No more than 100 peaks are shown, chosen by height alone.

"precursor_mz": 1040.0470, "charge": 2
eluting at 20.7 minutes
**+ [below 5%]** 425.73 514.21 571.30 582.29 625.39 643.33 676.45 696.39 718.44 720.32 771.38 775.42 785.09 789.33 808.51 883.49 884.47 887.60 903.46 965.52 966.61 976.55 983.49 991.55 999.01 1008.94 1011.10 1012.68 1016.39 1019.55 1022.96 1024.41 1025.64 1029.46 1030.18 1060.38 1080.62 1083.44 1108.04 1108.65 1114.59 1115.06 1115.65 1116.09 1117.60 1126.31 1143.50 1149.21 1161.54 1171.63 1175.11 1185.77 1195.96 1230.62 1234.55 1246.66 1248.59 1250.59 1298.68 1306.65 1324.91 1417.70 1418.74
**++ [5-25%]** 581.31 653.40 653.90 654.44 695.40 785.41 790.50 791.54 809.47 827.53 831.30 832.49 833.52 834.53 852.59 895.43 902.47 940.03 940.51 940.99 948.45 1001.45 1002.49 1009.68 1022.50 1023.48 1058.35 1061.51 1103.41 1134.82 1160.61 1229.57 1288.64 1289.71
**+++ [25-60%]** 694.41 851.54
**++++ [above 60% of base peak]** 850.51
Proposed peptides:
  AEISMLEGAVLDIRYGVSR: confident, 99%
Mods: none; Theoretical neutral mass: 2078.0830 Da; Explained intensity: 38%; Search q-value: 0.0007; From protein: Glutathione S-transferase class-mu 26 kDa isozyme (P08515); Location: 90-108; Precursor neutral mass: 2078.079 Da; Residues whose order the peaks leave open: A1-E2, I3-E7, G8-A9, I13-R14, Y15-R19
Fragment ions:
mz,ion
850.51,y7
851.54,y7 13C
940.03,y17^2
653.40,y12^2
833.52,y7-17
832.49,y7-18
1001.45,b10
834.53,y7-17 13C
902.47,b9
1229.57,b12
1002.49,b10 13C
581.31,y5
1114.59,b11
983.49,b10-18
903.46,b9 13C
965.52,y8
514.21,b5-18

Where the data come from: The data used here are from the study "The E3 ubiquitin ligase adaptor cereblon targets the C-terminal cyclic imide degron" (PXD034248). Organism of origin: Homo sapiens. The digesting enzyme was trypsin. Fragmentation by CID. Fragments were measured at unit resolution, so match them within 0.5 m/z.